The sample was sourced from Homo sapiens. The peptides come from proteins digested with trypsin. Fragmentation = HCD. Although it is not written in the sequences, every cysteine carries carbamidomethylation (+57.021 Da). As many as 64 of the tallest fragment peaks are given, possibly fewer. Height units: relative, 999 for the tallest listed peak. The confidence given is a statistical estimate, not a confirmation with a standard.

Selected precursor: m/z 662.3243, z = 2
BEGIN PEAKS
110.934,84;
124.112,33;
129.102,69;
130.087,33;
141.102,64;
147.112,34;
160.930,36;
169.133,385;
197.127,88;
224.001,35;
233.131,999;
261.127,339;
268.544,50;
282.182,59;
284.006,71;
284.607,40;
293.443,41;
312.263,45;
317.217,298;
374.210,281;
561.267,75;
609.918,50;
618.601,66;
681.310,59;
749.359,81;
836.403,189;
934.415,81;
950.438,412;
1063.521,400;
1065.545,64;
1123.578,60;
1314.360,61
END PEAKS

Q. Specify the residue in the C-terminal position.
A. Lysine (K)

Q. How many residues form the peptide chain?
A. A total of 12 residues.

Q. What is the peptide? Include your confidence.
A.
1. M(+15.99)ILNSSTEDGIK - 99%

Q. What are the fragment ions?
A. 233.131: a2 | 950.438: y9 | 1063.521: y10 | 261.127: b2 | 317.217: y3 | 374.210: b3 | 836.403: y8 | 197.127: b2-CH4SO | 749.359: y7 | 129.102: y1-H2O | 147.112: y1 | 130.087: y1-NH3